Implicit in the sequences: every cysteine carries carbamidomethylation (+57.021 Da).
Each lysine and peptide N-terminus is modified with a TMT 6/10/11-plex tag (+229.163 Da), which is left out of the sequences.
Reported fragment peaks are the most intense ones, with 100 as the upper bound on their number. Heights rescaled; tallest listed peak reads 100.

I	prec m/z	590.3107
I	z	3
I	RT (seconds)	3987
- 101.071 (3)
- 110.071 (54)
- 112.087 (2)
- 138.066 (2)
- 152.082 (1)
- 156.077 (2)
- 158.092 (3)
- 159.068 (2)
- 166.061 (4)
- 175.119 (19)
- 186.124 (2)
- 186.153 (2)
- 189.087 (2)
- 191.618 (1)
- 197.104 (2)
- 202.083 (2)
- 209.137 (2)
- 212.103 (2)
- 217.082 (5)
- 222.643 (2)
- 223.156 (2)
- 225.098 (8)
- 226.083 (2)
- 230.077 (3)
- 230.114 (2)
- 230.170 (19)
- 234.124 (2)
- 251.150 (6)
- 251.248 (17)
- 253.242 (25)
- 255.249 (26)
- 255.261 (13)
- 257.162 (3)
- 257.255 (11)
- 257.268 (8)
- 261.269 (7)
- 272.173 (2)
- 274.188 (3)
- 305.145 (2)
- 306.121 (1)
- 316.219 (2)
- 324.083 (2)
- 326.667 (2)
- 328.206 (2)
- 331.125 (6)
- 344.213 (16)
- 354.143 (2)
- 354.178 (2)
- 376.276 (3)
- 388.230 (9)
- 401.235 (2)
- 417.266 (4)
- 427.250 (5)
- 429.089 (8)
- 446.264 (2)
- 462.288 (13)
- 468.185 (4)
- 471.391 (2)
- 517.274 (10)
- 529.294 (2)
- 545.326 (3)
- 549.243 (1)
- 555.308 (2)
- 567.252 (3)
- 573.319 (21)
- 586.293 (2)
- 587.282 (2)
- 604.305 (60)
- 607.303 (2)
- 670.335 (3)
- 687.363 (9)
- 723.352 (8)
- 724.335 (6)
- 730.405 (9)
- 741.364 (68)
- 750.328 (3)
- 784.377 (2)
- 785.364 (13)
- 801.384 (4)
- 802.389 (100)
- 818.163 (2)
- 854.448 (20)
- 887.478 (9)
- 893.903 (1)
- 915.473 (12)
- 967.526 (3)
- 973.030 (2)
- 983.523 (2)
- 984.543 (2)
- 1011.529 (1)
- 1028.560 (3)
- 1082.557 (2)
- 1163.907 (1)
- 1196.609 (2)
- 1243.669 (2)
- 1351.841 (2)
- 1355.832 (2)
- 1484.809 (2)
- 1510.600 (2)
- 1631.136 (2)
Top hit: NTQNDLLHSENVR (high)
Mods: only the fixed ones | Formula: C70[13C]4H122N23[15N]O26 | Monoisotopic mass: 1767.9067 Da | Precursor mass error: +2.0 ppm | Share of listed intensity explained: 72% | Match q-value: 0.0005 | Source protein: Ezrin b (A0A3Q2DNY9) | Organism: Cyprinodon variegatus | Neutral mass: 1767.910 Da | Order taken from the database: T2-Q3
Annotation: 175.12 is y1, 274.19 is y2, 388.23 is y3, 517.27 is y4, 604.31 is y5, 741.36 is y6, 854.45 is y7, 967.53 is y8, 1082.56 is y9, 1196.61 is y10, 344.21 is b1, 573.32 is b3, 687.36 is b4, 802.39 is b5, 915.47 is b6, 1028.56 is b7, 158.09 is y1-NH3, 257.16 is y2-NH3, 586.29 is y5-H2O, 587.28 is y5-NH3, 723.35 is y6-H2O, 724.34 is y6-NH3, 427.25 is b2-H2O, 555.31 is b3-H2O, 670.34 is b4-NH3, 784.38 is b5-H2O, 785.36 is b5-NH3, 1011.53 is b7-NH3, 316.22 is a1, 417.27 is a2, 545.33 is a3, 887.48 is a6, 189.09 is int(SE-CO), 197.10 is int(HS-CO), 202.08 is int(ND-CO), 212.10 is int(TQ-H2O), 217.08 is int(SE), 223.16 is int(LH-CO), 225.10 is int(HS), 230.08 is int(ND), 230.11 is int(TQ), 251.15 is int(LH), 331.13 is int(SEN), 354.14 is int(HSE), 468.19 is int(HSEN), 101.07 is imm. Q, 110.07 is imm. H, 112.09 is imm. R-NH3, 230.17 is cleaved tag

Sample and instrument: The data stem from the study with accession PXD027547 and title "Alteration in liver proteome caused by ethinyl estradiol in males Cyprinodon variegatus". Species of origin: Cyprinodon variegatus. The study asks how the synthetic estrogen ethinyl estradiol changes the liver proteome of adult male sheepshead minnow. Fish were exposed to 100 ng/L ethinyl estradiol or a DMSO solvent control for 7 days. Five pools per treatment, each of three fish, were labelled in one TMT10-plex set and split into 8 fractions. Proteolytic enzyme: trypsin. Which instrument? LTQ Orbitrap Elite.